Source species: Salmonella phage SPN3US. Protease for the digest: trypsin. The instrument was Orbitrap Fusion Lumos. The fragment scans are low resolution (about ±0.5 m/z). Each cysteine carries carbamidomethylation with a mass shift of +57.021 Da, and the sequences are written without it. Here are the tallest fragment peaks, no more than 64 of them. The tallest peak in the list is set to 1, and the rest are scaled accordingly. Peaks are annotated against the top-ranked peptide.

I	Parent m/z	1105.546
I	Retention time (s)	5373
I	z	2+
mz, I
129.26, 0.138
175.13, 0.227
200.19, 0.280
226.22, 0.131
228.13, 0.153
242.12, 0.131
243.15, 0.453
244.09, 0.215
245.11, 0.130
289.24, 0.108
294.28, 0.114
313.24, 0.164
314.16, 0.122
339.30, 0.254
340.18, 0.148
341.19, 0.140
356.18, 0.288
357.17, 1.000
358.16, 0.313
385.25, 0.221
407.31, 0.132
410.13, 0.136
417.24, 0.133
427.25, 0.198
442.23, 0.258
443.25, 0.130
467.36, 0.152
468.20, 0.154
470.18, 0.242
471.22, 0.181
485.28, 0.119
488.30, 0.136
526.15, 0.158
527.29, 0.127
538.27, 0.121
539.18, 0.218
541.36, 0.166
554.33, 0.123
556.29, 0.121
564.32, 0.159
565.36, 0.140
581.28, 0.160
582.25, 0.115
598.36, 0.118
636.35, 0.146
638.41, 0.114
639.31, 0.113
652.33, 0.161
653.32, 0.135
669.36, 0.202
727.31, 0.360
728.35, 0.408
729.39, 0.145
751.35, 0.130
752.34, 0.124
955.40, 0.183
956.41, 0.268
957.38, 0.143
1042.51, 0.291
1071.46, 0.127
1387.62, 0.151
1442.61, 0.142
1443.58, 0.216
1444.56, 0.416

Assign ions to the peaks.
175.13: y1 +R | 289.24: y2 +N | 417.24: y3 +Q | 564.32: y4 +F | 727.31: y5 +Y | 955.40: y7 +LD | 1442.61: y12 | 243.15: b2 +LE | 357.17: b3 +N | 470.18: b4 +L | 598.36: b5 +Q | 669.36: b6 +A | 581.28: b5-NH3 | 652.33: b6-NH3 | 751.35: b7-NH3 | 442.23: a4 | 358.16: b3 13C

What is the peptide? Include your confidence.
LENLQAVGPAFDLDYFQNR
Confidence: near certain

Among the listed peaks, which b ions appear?
b2, b3, b4, b5 and b6.

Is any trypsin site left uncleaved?
There are none.

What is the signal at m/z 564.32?
The ion y4 accounts for m/z 564.32: the last 4 residues (FQNR), charge 1+.